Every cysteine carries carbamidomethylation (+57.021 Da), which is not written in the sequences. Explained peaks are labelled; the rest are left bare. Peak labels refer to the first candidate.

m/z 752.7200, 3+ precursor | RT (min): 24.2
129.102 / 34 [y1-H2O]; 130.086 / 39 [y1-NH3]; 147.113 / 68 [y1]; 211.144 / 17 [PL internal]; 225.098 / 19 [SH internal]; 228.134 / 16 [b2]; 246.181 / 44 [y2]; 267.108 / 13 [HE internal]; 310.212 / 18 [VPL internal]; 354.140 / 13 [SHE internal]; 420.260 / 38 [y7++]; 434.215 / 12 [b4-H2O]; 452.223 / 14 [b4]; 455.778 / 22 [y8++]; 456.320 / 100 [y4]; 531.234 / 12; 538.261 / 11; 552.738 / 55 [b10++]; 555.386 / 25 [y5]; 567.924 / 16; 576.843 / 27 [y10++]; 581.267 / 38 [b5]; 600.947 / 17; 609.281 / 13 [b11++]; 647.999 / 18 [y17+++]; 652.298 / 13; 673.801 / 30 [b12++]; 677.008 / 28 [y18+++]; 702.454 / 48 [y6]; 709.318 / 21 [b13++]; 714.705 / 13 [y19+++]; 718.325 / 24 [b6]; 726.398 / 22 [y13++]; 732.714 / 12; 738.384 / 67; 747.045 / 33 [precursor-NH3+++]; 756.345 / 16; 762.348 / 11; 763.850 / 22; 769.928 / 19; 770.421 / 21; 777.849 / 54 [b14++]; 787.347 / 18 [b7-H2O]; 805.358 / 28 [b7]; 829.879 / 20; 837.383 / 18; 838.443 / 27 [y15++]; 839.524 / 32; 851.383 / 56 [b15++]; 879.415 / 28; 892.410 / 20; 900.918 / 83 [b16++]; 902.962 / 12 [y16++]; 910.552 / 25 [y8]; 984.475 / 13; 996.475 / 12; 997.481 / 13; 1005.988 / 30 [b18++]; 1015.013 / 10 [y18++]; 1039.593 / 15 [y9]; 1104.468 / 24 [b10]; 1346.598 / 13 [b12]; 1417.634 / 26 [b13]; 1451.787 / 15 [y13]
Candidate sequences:
1. [Carbamyl]-AISHEHSPSDLEAHFVPLVK | 99%
Modifications: carbamylation on the N-terminus; Molecular formula: C101H154N28O31; Calculated monoisotopic mass: 2255.1335 Da; Bonds covered: 16 of 19; Protein: Serine/threonine-protein phosphatase 2A 65 kDa regulatory subunit A alpha isoform (PPP2R1A, P30153); Position in protein: 114-133; Neutral mass: 2255.138 Da; Stretches of unproven order: P8-D10, P17-L18

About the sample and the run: The biological source of the sample is Homo sapiens. Protease: trypsin. Frag. method: HCD.